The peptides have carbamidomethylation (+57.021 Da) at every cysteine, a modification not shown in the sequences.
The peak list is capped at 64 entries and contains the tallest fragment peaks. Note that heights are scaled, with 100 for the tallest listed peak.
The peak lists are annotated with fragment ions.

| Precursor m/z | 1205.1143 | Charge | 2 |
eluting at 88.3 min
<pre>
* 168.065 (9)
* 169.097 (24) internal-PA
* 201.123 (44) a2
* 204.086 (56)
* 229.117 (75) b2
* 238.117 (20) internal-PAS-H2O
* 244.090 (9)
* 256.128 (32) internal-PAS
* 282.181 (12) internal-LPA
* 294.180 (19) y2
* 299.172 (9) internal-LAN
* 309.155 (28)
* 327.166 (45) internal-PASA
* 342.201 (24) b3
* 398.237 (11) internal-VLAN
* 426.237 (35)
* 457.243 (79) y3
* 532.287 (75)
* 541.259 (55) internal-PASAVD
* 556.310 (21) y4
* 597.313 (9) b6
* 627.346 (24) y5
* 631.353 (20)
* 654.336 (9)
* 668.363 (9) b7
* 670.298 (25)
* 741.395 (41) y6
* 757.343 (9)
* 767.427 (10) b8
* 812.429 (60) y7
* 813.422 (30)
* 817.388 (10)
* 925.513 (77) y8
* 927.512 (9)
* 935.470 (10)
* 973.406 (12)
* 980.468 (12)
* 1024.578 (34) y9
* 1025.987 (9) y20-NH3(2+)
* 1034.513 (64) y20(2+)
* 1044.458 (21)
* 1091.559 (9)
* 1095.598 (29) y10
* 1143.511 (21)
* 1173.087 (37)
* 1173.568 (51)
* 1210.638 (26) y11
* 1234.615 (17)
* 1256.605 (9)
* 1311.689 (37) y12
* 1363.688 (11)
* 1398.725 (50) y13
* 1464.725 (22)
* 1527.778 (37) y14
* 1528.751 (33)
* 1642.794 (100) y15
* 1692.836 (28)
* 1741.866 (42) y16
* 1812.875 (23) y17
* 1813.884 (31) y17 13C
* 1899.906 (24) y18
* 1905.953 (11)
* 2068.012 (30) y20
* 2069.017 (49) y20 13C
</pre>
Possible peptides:
1) DLLPASAVDESTDAVLANAVYFK	secure
Modified residues: none | Cleavages seen: 19 of 22 | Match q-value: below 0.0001 | Source protein: Serpin domain-containing protein (A0A7M6UNT5) | Precursor neutral mass: 2408.214 Da

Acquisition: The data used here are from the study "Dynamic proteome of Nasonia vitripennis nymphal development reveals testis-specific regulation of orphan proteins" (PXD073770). organism=Nasonia vitripennis. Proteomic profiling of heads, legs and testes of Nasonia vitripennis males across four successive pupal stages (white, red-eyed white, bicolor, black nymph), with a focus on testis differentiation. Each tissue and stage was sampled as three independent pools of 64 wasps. Digested with trypsin. The mass spectrometer used for acquisition was Q Exactive HF.